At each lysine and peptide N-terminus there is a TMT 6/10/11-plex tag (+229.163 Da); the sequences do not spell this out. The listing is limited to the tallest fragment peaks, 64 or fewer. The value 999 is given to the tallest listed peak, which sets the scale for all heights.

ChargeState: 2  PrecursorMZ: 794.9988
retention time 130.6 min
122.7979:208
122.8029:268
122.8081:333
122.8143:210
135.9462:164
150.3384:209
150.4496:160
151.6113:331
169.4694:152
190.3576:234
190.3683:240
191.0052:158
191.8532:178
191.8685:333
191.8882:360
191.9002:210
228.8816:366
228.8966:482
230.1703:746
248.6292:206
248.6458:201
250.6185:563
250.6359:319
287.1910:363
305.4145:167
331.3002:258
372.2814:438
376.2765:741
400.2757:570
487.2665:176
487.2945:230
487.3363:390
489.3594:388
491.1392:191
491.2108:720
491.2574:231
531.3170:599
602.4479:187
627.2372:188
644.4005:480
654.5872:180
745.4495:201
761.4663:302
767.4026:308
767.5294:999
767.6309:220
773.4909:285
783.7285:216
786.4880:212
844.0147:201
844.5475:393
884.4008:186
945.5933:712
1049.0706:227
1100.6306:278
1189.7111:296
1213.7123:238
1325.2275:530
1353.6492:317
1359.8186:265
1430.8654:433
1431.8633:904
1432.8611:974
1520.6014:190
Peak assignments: y(1)+ +K (376.2765), y(2)+ +L (489.3594), y(3)+ +L (602.4479), y(7)+ (844.5475), y(8)+ +T (945.5933), y(10)+ +ML (1189.7111), b(1)+ +G (287.1910), b(2)+ +I (400.2757), b(3)+ +M (531.3170), b(4)+ +L (644.4005), b(5)+ +T (745.4495), b(10)+ (1100.6306), b(11)+ +L (1213.7123), a(2)+ (372.2814), precursor-NH3++ (786.4880), whole tag (230.1703)
Ranked matches:
* GIMLTGGGALLK | near certain, 99%
PTMs: only the fixed ones
Theoretical neutral mass: 1587.9788 Da
Precursor error: +2.7 ppm
Matched intensity: 31%
Protein match: Cell shape-determining protein MreB (mreB, A0A0E3CNI2)
Residues: 277-288
Species: Lacticaseibacillus rhamnosus
Observed mass: 1587.983 Da
Stretches of unproven order: G6-A9

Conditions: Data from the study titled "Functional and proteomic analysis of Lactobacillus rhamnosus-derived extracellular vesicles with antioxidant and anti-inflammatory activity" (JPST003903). The sample analysed here came from Lacticaseibacillus rhamnosus. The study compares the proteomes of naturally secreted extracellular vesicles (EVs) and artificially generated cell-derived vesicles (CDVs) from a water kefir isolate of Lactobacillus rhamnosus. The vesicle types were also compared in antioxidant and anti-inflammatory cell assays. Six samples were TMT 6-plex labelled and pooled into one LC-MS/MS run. Experimental condition: strain: BS-Pro-8 (KCTC 15876BP); material: bacterial vesicles (extracellular vesicles and cell-derived vesicles, pooled); method: TMT 6-plex, nano-LC C18, Orbitrap Exploris 480; tmt channels: extracellular vesicles and cell-derived vesicles. Digestion: trypsin. The data were collected using HCD fragmentation.